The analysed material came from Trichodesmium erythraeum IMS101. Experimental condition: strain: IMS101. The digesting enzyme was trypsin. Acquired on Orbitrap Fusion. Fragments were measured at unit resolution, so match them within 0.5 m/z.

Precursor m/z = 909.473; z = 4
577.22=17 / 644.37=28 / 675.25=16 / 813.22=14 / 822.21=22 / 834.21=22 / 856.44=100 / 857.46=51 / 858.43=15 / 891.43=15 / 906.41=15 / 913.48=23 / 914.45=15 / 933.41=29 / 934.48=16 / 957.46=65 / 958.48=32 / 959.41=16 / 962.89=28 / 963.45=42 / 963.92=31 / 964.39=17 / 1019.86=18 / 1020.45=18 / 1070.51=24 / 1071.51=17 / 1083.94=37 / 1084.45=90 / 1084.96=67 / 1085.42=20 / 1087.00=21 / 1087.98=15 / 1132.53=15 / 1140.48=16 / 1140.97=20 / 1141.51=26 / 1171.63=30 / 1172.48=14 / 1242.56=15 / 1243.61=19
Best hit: VENYALKDPDLHTGAGQDLEILATLTPDNIELR
Reliability: 0.90
PTMs: none
Chemical formula: C159H256N42O55
Intensity explained: 56%
Bond coverage: 12 of 32
From protein: Chromophore lyase CpcT/CpeT 1 (cpcT1, Q117G4)
Residues: 89-121
Organism: Trichodesmium erythraeum
Residues whose order the peaks leave open: V1-A5, L6-D8, P9-Q17, L19-E20, P27-D28, N29-R33
Explained peaks: 577.22 [b5]; 644.37 [y5]; 856.44 [y7]; 857.46 [y7 M+1]; 913.48 [y16 2+]; 933.41 [b8]; 934.48 [b8 M+1]; 957.46 [y8]; 958.48 [y8 M+1]; 963.45 [b18 2+]; 1020.45 [y28 3+]; 1070.51 [y9]; 1071.51 [y9 M+1]; 1084.45 [b20 2+]; 1140.48 [b21 2+]; 1171.63 [y10]; 1172.48 [y10 M+1]; 1242.56 [y11]